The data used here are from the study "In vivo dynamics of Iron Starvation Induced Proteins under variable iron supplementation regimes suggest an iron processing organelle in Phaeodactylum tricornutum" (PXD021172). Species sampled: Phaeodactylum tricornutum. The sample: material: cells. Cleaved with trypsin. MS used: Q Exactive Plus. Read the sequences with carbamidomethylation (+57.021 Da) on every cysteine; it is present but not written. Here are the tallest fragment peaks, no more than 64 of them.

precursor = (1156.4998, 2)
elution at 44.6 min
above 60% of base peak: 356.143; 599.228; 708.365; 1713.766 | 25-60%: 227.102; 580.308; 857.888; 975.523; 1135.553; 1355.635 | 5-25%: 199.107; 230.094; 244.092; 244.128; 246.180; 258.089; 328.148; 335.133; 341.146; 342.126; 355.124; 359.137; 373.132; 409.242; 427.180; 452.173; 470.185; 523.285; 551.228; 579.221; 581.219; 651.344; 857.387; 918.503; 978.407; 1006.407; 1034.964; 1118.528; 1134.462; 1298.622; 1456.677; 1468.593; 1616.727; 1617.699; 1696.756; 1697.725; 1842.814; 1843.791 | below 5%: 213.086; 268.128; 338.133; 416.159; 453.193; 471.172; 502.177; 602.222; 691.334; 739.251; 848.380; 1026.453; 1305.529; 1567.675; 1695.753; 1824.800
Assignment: AGDPEEPCTGYCGPIGAGNYVK [99%]
Modifications: only the fixed ones | Elemental formula: C98H146N26O35S2 | Calculated monoisotopic mass: 2310.9885 Da | Share of listed intensity explained: 87% | Bond coverage: 17 of 21 | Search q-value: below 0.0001 | Protein: phosphogluconate dehydrogenase (NADP(+)-dependent, decarboxylating) (PTTT1_LOCUS53780, A0A8J9T7Q1) | Species: Phaeodactylum tricornutum
Annotation:
199.11  int. PE-CO
213.09  int. DP
227.10  int. PE
230.09  int. PC-CO
244.09  b3
246.18  y2
258.09  int. PC
335.13  int. GNY
338.13  int. PEE-H2O
341.15  b4
342.13  int. DPE
356.14  int. PEE
359.14  int. PCT
409.24  y3
416.16  int. PCTG
452.17  b5-H2O
470.19  b5
471.17  int. DPEE
523.29  y4
579.22  int. PCTGY
580.31  y5
581.22  b6-H2O
599.23  b6
651.34  y6
691.33  y7-NH3
708.37  y7
739.25  int. PCTGYC
848.38  y16-H2O++
857.39  y16++
857.89  y16++ isotope
918.50  y9
975.52  y10
1034.96  y19++
1118.53  y11-NH3
1135.55  y11
1298.62  y12
1355.64  y13
1456.68  y14
1616.73  y15
1695.75  y16-H2O
1696.76  y16-NH3
1713.77  y16
1824.80  y17-H2O
1842.81  y17